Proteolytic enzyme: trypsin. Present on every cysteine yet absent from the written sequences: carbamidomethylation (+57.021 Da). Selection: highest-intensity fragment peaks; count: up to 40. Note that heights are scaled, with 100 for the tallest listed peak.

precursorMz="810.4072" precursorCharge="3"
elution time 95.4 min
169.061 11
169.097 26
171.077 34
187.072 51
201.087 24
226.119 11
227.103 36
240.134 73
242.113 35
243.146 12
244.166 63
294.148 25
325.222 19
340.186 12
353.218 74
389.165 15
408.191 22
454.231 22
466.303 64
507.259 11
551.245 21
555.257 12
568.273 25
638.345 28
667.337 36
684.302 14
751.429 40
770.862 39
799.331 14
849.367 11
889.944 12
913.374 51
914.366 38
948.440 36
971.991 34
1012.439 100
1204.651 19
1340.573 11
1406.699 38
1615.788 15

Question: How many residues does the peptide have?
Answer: Its length is 22 residues.

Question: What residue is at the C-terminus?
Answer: Residue: methionine (M).

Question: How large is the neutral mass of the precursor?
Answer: The neutral mass is 2428.200 Da, from (m/z − 1.00728) × 3.

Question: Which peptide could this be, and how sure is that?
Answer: EGVPAALLPEINNVVNDEFNKM[Oxidation], very high, 99%

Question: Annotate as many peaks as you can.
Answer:
mz,ion
294.148,y2
408.191,y3
555.257,y4
684.302,y5
799.331,y6
913.374,y7
1012.439,y8
187.072,b2
454.231,b5
638.345,b7
751.429,b8
1204.651,b12
849.367,y7-CH4SO
948.440,y8-CH4SO
169.061,b2-H2O
507.259,b6-H2O
240.134,int. PAA
340.186,int. LPE
353.218,int. PAAL
466.303,int. PAALL
568.273,int. PEINN
667.337,int. PEINNV

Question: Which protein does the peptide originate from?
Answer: Uncharacterized protein (SMACR_05716, A0A8S8ZW55), residues 49 to 70.

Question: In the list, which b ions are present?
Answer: b2, b5, b7, b8 and b12.

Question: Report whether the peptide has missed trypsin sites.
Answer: 1, namely after K21.

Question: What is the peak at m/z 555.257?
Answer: m/z: 555.257 | Ion: y4 | Description: the last 4 residues (FNKM), charge 1+